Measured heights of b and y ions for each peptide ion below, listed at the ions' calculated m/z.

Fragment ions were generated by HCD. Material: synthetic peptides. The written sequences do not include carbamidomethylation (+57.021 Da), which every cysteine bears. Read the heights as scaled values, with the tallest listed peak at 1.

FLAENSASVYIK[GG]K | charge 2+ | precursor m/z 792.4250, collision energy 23
147.113=0.11 "y1"
261.160=0.37 "b2"
332.197=0.18 "b3"
389.251=0.27 "y2"
461.239=0.17 "b4"
502.335=0.20 "y3"
626.830=0.12 "y10(2+)"
662.349=1.00 "y11(2+)"
665.398=0.38 "y4"
851.499=0.48 "y6"
922.536=0.38 "y7"
1009.568=0.40 "y8"
1123.611=0.49 "y9"
1252.653=0.22 "y10"
1323.690=0.39 "y11"
1437.737=0.15 "b12"

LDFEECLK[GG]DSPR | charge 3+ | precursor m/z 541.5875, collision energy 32
175.119=0.09 "y1"
229.118=0.47 "b2"
272.172=0.32 "y2"
358.688=0.08 "y5(2+)"
359.204=0.68 "y3"
376.187=0.04 "b3"
415.230=0.08 "y6(2+)"
474.231=1.00 "y4"
495.245=0.18 "y7(2+)"
505.229=0.05 "b4"
559.767=0.13 "y8(2+)"
624.288=0.11 "y9(2+)"
634.272=0.03 "b5"
697.822=0.28 "y10(2+)"
716.369=0.76 "y5"
755.336=0.17 "y11(2+)"
794.303=0.07 "b6"
829.453=0.42 "y6"
989.483=0.52 "y7"
1118.526=0.48 "y8"
1247.568=0.13 "y9"

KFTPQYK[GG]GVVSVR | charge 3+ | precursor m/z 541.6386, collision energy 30
175.119=0.14 "y1"
274.187=0.03 "y2"
276.171=0.08 "b2"
361.219=0.21 "y3"
377.218=0.20 "b3"
429.761=0.13 "y7(2+)"
460.288=0.45 "y4"
474.271=0.02 "b4"
504.269=0.07 "b7(2+)"
511.293=0.11 "y8(2+)"
532.780=0.03 "b8(2+)"
559.356=0.13 "y5"
582.314=0.02 "b9(2+)"
602.330=0.10 "b5"
616.378=1.00 "y6"
623.849=0.44 "y10(2+)"
674.373=0.08 "y11(2+)"
675.364=0.03 "b11(2+)"
765.393=0.15 "b6"
858.516=0.11 "y7"
1021.579=0.06 "y8"

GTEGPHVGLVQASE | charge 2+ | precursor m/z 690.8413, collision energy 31
148.060=0.60 "y1"
159.076=0.30 "b2"
235.092=1.00 "y2"
288.119=0.08 "b3"
306.130=0.20 "y3"
434.188=0.09 "y4"
474.251=0.18 "b10(2+)"
538.280=0.31 "b11(2+)"
573.799=0.16 "b12(2+)"
617.315=0.09 "b13(2+)"
662.331=0.18 "y13(2+)"
678.321=0.39 "b7"
735.342=0.11 "b8"
848.426=0.56 "b9"
947.495=0.80 "b10"
1075.553=0.49 "b11"
1146.590=0.47 "b12"

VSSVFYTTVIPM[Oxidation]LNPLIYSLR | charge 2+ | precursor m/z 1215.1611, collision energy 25
175.119=0.02 "y1"
375.235=0.02 "y3"
520.277=0.02 "b5"
538.298=0.11 "y4"
651.382=0.02 "y5"
683.340=0.02 "b6"
784.388=0.02 "b7"
861.519=0.09 "y7"
885.435=0.02 "b8"
975.562=0.06 "y8"
984.504=0.03 "b9"
1097.588=0.02 "b10"
1235.682=0.02 "y10"
1332.734=1.00 "y11"
1445.818=0.33 "y12"
1544.887=0.07 "y13"
1645.935=0.06 "y14"
1746.982=0.06 "y15"
1910.046=0.03 "y16"

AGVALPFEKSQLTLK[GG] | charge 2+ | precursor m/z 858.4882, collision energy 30
228.134=0.37 "b3"
261.156=0.60 "y1"
299.171=0.69 "b4"
374.240=0.31 "y2"
412.255=0.23 "b5"
475.287=0.13 "y3"
509.308=0.01 "b6"
588.372=0.05 "y4"
652.864=0.28 "y10(2+)"
656.377=0.02 "b7"
671.872=0.01 "b13(2+)"
709.406=0.08 "y11(2+)"
744.925=0.01 "y12(2+)"
785.419=0.04 "b8"
794.459=0.02 "y13(2+)"
803.462=0.06 "y6"
1000.546=0.03 "b10"
1060.600=0.05 "y8"
1128.605=0.04 "b11"
1207.668=0.06 "y9"
1241.689=0.07 "b12"
1304.721=1.00 "y10"
1342.737=0.04 "b13"
1417.805=0.07 "y11"
1455.821=0.04 "b14"
1488.842=0.01 "y12"

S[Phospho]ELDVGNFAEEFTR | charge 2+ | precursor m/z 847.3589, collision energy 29
175.119=0.06 "y1"
276.167=0.06 "y2"
297.048=0.09 "b2"
410.132=0.11 "b3"
423.235=0.11 "y3"
525.159=0.11 "b4"
552.278=0.09 "y4"
681.320=0.13 "y5"
752.357=0.26 "y6"
899.426=0.17 "y7"
1013.469=0.18 "y8"
1070.490=1.00 "y9"
1169.559=0.28 "y10"
1284.585=0.33 "y11"

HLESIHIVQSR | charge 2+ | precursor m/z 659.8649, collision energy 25
175.119=0.09 "y1"
251.150=1.00 "b2"
380.193=0.19 "b3"
390.210=0.10 "y3"
467.225=0.09 "b4"
489.278=0.15 "y4"
534.793=0.13 "y9(2+)"
580.309=0.13 "b5"
591.336=0.34 "y10(2+)"
602.362=0.18 "y5"
717.368=0.11 "b6"
739.421=0.41 "y6"
830.452=0.07 "b7"
852.505=0.11 "y7"
929.520=0.08 "b8"
939.537=0.32 "y8"
1057.579=0.10 "b9"
1068.580=0.94 "y9"
1181.664=0.17 "y10"

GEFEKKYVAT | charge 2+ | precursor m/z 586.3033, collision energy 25
120.066=0.18 "y1"
187.071=0.41 "b2"
191.103=0.38 "y2"
290.171=0.03 "y3"
334.140=0.17 "b3"
419.737=0.10 "y7(2+)"
441.721=0.04 "b7(2+)"
453.234=0.03 "y4"
463.182=0.13 "b4"
491.256=0.35 "b8(2+)"
493.271=1.00 "y8(2+)"
526.774=0.79 "b9(2+)"
557.793=0.07 "y9(2+)"
581.329=0.14 "y5"
591.277=0.03 "b5"
709.424=0.25 "y6"
838.467=0.22 "y7"
882.436=0.17 "b7"
981.504=0.48 "b8"
985.535=0.19 "y8"
1052.541=0.14 "b9"

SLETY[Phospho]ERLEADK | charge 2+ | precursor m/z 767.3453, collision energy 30
147.113=0.53 "y1"
201.123=1.00 "b2"
262.140=0.49 "y2"
330.166=0.26 "b3"
333.177=0.54 "y3"
431.214=0.07 "b4"
462.219=0.07 "y4"
575.304=0.06 "y5"
602.766=0.80 "y9(2+)"
667.287=0.78 "y10(2+)"
723.829=0.34 "y11(2+)"
731.405=0.19 "y6"
860.447=0.32 "y7"
1072.471=0.15 "b8"
1103.477=0.39 "y8"
1201.514=0.50 "b9"
1204.525=0.89 "y9"
1272.551=0.23 "b10"
1333.567=0.40 "y10"
1387.578=0.60 "b11"